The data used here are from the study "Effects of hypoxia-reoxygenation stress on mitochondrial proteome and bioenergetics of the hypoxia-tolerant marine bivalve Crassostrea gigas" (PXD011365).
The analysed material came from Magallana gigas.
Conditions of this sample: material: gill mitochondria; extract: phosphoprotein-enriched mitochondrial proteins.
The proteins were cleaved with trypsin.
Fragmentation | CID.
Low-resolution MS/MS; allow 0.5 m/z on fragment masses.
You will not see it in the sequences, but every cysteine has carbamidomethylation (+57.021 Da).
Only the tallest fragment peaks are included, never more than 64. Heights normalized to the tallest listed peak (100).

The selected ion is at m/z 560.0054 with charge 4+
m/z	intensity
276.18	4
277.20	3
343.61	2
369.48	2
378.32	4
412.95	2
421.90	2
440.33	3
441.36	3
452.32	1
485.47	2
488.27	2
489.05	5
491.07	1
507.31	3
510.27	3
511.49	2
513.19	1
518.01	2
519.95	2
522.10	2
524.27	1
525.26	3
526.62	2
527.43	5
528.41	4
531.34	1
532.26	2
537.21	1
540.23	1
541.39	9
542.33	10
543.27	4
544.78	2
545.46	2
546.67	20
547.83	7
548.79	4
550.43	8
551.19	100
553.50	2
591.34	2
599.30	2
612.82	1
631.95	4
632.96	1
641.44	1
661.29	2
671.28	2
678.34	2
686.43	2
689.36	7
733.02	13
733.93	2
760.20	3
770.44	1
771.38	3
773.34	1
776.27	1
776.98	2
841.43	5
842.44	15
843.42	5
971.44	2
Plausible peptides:
  RPETDSSSDGDVEEKEELSK, 90%
PTMs: none
Chemical formula: C89H145N25O42
Calculated mass: 2235.9979 Da
Error: -2.4 ppm
Intensity explained: 16%
Cleavages seen: 4 of 19
Ion assignments:
| m/z | ion |
|---|---|
| 631.95 | y11++ |
| 689.36 | y12++ |
| 733.02 | y13++ |
| 599.30 | b5 |
| 842.44 | b8-H2O |
| 541.39 | y15-NH3+++ or y15-H2O+++ |